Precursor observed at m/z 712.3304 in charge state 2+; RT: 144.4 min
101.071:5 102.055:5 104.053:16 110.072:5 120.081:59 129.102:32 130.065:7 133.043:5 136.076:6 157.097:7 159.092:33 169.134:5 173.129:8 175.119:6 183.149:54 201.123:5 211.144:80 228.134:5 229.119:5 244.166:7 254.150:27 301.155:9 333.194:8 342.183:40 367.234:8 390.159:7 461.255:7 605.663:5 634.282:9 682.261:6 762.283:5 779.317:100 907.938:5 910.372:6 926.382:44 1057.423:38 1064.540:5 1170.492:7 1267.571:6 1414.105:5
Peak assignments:
y1 175.119
y5 682.261
y6 779.317
y6^2+ 390.159
y7 926.382
y8 1057.423
y9 1170.492
y10 1267.571
y10^2+ 634.282
b1 157.097
b2 254.150
b3 367.234
y6-NH3 762.283
a1 129.102
int PL-CO 183.149
int PL 211.144
int PLM 342.183
E immonium 102.055
M immonium 104.053
F immonium 120.081
C(cam) immonium 133.043
Peptide candidates:
1. (carb)-IPLMFPSMC(cam)ER (high)
Modified residues: carbamylation on the N-terminus and carbamidomethylation on C9
Mass error: +0.3 ppm
Cleavages seen: 7 of 10
Source protein: C2 domain-containing protein (NEMVEDRAFT_v1g98802, A7RZG6)
Residues: 236-246
Taxon: Nematostella vectensis
Residues whose order the peaks leave open: S7-E10

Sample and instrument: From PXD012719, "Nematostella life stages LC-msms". The sample analysed here came from Nematostella vectensis. Peptides were produced with trypsin as the protease. How were the spectra acquired? On Q Exactive, using HCD.